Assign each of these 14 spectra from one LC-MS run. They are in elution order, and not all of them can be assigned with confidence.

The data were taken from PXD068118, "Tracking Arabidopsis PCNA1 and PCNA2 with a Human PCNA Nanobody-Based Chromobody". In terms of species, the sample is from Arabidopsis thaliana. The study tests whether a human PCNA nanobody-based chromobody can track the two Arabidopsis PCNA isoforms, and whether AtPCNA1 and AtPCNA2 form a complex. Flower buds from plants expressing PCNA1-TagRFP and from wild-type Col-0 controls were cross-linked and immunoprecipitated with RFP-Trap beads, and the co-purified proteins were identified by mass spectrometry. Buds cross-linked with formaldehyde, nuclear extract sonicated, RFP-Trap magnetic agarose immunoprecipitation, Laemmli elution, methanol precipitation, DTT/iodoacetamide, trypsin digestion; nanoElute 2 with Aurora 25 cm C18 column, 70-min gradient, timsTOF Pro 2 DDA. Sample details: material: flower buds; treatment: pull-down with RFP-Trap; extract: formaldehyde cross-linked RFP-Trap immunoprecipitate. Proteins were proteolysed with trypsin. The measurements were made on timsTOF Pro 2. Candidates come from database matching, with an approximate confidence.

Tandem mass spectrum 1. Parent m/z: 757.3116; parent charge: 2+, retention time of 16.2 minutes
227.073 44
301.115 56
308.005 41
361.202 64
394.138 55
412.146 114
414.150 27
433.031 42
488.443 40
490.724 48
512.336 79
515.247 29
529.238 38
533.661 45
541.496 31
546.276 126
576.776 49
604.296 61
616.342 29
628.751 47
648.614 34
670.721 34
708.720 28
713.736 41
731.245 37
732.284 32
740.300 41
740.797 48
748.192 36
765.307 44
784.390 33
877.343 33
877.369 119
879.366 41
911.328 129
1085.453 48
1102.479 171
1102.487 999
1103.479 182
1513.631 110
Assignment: ENGQ[Ammonia-loss]PQNC[Carbamidomethyl]GGQWR (more likely than not); else EN[Ammonia-loss]GQPQNC[Carbamidomethyl]GGQWR (less likely)
Peaks accounted for under the best match: y_9 1102.487, b_8 911.328, y_4 546.276, y_7 877.369, b_4 412.146, precursor 1513.631, y_2 361.202, b_3 301.115, b_4-H2O 394.138, y_9-NH3 1085.453

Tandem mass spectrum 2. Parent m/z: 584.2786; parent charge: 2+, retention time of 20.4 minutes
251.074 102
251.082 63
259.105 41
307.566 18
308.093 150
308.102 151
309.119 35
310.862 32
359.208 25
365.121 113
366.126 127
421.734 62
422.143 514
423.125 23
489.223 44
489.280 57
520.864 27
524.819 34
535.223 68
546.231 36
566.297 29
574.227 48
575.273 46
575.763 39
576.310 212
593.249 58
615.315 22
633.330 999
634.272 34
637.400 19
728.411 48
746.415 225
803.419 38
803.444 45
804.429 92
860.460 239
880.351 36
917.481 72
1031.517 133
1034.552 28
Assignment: C[Carbamidomethyl]FGGLNTDKR (less likely)
Peaks accounted for: y_5 633.330, b_4 422.143, y_8 860.460, y_6 746.415, b_2 308.102, b_3 365.121, b_5 535.223, y_8-H2O++ 421.734, y_6-H2O 728.411, precursor-H2O++ 575.273, y_7 803.444, precursor-NH3++ 575.763, y_5-H2O 615.315

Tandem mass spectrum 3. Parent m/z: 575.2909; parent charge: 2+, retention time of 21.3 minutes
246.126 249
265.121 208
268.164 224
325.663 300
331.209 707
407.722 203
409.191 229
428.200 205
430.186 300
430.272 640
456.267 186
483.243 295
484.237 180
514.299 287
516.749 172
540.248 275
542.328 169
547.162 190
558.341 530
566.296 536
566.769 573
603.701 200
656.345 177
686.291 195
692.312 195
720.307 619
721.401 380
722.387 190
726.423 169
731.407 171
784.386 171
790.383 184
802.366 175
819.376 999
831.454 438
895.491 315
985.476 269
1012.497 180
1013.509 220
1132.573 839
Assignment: FH[Oxidation]QYQVVGR (less likely)
Peaks accounted for: b_6 819.376, y_3 331.209, y_4 430.272, b_5 720.307, precursor-H2O++ 566.296, y_5 558.341, y_6 721.401, y_8-NH3 985.476, a_5 692.312, b_6-NH3 802.366

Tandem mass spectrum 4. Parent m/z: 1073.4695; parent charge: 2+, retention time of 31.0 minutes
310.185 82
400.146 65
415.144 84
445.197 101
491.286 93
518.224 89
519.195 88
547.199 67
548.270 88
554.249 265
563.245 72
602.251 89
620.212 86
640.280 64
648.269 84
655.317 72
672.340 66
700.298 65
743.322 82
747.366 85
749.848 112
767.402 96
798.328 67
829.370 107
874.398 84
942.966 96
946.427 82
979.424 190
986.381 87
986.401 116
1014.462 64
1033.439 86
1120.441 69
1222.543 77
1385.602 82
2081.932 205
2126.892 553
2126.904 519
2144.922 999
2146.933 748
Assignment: TSQNSELNN[Deamidated]M[Oxidation]QDLVEDYK at M+1 (less likely); else TSQN[Deamidated]SELN[Deamidated]NM[Oxidation]QDLVEDYK (less likely); else TSQN[Deamidated]SELNN[Deamidated]M[Oxidation]QDLVEDYK (less likely); else TSQNSELNNM[Oxidation]Q[Deamidated]DLVEDYK at M+1 (less likely)
Peaks accounted for under the best match: y_4 554.249, y_12++ 749.848, b_5 518.224, b_8 874.398, b_7-NH3 743.322, y_11 1385.602

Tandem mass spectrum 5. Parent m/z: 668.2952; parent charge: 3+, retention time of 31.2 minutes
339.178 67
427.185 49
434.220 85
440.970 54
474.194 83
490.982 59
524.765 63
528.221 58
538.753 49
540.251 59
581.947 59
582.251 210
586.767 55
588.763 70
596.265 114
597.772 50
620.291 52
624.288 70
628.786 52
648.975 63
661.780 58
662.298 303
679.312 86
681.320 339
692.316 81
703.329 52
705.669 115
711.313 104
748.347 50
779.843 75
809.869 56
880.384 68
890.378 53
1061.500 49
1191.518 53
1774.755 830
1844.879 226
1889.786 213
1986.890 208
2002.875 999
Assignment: LDSELKN[Deamidated]M[Oxidation]QDMVEDYR (more likely than not); else LDSELKNM[Oxidation]Q[Deamidated]DMVEDYR (less likely)
Protein match: Keratin, type II cytoskeletal 1 (KRT1, P04264)
Peaks accounted for under the best match: precursor 2002.875, y_14 1774.755, y_5 681.320, precursor-H2O+++ 662.298, y_15 1889.786, y_4 582.251, b_10++ 596.265, b_12++ 711.313, y_12++ 779.843, y_8++ 528.221, b_11++ 661.780, b_10 1191.518, b_4-H2O 427.185, b_9++ 538.753

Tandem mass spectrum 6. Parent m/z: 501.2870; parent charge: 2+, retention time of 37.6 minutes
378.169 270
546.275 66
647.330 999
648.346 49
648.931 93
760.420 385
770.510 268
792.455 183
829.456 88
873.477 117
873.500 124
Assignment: QILKN[Deamidated]EGAK (more likely than not)
Peaks accounted for: y_6 647.330, y_7 760.420, y_8 873.500

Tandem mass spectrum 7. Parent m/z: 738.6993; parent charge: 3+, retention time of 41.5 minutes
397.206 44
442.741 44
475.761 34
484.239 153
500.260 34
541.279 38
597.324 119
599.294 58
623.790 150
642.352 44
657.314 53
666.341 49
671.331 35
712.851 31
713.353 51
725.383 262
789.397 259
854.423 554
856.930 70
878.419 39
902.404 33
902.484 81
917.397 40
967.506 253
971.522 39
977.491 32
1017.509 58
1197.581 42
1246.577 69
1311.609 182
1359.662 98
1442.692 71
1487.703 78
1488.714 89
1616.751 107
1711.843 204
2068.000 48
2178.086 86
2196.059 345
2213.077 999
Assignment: SKELTTEIDNN[Deamidated]IEQISSYK at M+1 (highly likely)
Theoretical neutral mass: 2212.0747 Da
Cleavages seen: 10 of 18
Protein match: Keratin, type I cytoskeletal 10 (KRT10, P13645)
Peaks accounted for: precursor 2213.077, y_7 854.423, y_6 725.383, b_7 789.397, y_8 967.506, b_15-H2O 1711.843, y_11 1311.609, y_4 484.239, b_11++ 623.790, y_5 597.324, b_14 1616.751, b_12 1359.662, b_13 1488.714, b_8 902.484, b_11 1246.577, b_9 1017.509, y_12++ iso1 713.353, y_3 397.206, b_8-H2O++ 442.741, b_6-H2O 642.352, y_15++ 878.419, b_12-H2O++ 671.331, b_9-H2O++ 500.260, y_12++ 712.851

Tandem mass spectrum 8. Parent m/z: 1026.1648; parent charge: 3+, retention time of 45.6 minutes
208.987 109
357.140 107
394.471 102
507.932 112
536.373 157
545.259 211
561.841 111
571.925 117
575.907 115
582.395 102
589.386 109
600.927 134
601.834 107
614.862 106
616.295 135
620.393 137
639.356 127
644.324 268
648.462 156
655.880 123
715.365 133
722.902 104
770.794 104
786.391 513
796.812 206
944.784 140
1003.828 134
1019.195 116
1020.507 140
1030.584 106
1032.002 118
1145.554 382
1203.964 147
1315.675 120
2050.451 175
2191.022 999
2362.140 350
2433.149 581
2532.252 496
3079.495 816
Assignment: ATGTDVVAAVEEQDSTPVVAEDKETVASEK at M+1 (about even)
Peaks accounted for: y_20 2191.022, b_9 786.391, y_21++ 1145.554, b_7 644.324, b_6 545.259, b_8 715.365, y_25++ 1315.675

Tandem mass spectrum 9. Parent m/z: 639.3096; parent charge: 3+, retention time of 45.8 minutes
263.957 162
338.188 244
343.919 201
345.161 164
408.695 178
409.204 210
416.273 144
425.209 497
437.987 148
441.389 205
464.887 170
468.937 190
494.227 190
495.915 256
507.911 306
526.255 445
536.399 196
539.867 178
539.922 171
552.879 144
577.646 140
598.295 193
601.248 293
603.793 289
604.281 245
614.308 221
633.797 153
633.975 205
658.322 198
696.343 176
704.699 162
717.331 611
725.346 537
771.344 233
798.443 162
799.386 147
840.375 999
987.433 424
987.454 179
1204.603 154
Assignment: EKVN[Deamidated]NMVLFDQATYDK (about even); else EKVNN[Deamidated]MVLFDQATYDK (less likely)
Peaks accounted for under the best match: y_7 840.375, b_6 717.331, y_6 725.346, y_3 425.209, y_4 526.255, y_8 987.433, y_13-H2O++ 771.344, y_8++ 494.227, b_7++ 408.695, NMV internal 345.161

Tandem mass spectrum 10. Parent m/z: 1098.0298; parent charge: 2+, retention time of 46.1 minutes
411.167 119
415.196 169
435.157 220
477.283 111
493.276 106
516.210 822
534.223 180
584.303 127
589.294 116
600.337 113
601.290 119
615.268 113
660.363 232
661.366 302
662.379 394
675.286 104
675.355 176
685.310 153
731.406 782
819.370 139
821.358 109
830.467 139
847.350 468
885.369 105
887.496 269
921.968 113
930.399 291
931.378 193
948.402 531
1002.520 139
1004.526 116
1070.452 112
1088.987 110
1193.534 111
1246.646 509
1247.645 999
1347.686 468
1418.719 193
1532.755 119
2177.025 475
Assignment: DMSTVQNATPFN[Deamidated]GVAPSTTVR at M+1 (highly likely)
Theoretical neutral mass: 2193.0372 Da
Cleavages seen: 11 of 20
Peaks accounted for: y_12 iso1 1247.645, b_5-H2O 516.210, y_7 731.406, b_9 948.402, y_12 1246.646, b_8 847.350, y_13 1347.686, y_6 iso1 661.366, b_9-H2O 930.399, y_9 887.496, y_6 660.363, b_4 435.157, b_9-NH3 931.378, y_14 1418.719, b_5 534.223, y_8 830.467, y_10 1002.520, y_15 1532.755, y_18-H2O++ 921.968

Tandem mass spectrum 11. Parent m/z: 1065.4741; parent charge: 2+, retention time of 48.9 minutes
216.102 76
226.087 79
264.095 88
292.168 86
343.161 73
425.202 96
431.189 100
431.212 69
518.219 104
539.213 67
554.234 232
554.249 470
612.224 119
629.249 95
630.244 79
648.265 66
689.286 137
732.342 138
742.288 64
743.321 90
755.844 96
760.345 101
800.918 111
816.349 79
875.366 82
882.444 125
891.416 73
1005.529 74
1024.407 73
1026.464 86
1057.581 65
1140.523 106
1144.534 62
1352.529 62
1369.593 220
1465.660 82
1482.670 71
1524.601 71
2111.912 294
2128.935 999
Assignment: TSQNSELN[Deamidated]NMQDLVEDYK at M+1 (about even); else TSQNSELNN[Deamidated]MQDLVEDYK at M+1 (less likely)
Protein match: Keratin, type II cytoskeletal 2 epidermal (KRT2, P35908)
Peaks accounted for under the best match: precursor 2128.935, y_4 554.249, y_11 1369.593, y_9 1140.523, b_5 518.219, b_7 760.345, b_4 431.189, y_3 425.202, b_6-H2O 629.249, b_7-NH3 743.321, b_8 875.366, y_12-NH3 1465.660, LN[Deamidated]N internal 343.161, y_12 1482.670

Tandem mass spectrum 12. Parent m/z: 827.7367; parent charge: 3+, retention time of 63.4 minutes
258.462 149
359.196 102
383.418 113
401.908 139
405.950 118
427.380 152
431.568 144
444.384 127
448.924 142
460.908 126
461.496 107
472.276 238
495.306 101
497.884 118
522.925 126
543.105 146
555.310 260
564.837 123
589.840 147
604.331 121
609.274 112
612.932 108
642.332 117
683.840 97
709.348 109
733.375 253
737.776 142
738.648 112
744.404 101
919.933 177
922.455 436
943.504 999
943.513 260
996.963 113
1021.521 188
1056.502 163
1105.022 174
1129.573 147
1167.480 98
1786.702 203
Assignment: SALVTTAYDVENSGEPIEDLATGK at M+1 (about even); else SALVTTAYDVEN[Deamidated]SGEPIEDLATGK (less likely)
Peaks accounted for under the best match: b_9 922.455, b_6-H2O 555.310, y_9 943.513, y_7 733.375, b_5 472.276, b_10 1021.521, y_21++ 1105.022, y_11 1129.573, y_6 604.331, y_4-NH3 359.196

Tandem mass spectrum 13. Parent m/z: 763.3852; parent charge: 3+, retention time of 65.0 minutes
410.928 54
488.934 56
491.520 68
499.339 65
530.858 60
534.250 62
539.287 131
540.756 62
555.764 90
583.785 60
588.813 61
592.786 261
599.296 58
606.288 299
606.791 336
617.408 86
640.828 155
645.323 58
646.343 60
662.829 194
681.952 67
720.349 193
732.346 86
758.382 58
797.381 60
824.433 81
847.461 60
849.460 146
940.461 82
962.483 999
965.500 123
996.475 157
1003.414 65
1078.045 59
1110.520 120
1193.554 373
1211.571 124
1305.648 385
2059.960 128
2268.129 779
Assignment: no peptide assigned

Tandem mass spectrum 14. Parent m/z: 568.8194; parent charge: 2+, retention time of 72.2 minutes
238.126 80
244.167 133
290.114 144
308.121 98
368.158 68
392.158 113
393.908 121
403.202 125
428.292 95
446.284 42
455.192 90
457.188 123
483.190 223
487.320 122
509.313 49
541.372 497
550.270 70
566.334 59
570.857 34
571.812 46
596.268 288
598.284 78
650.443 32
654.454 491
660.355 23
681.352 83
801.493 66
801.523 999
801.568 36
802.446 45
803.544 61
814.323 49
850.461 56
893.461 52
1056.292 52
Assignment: N[Deamidated]GYFLLLAPK (almost certain)
Theoretical neutral mass: 1135.6277 Da
Mass error: -3.1 ppm
Cleavages seen: 5 of 9
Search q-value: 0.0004
Peaks accounted for: y_7 801.523, y_5 541.372, y_6 654.454, b_5 596.268, b_4 483.190, y_2 244.167, a_3 308.121, y_4 428.292, a_4 455.192, GYF internal 368.158, b_8 893.461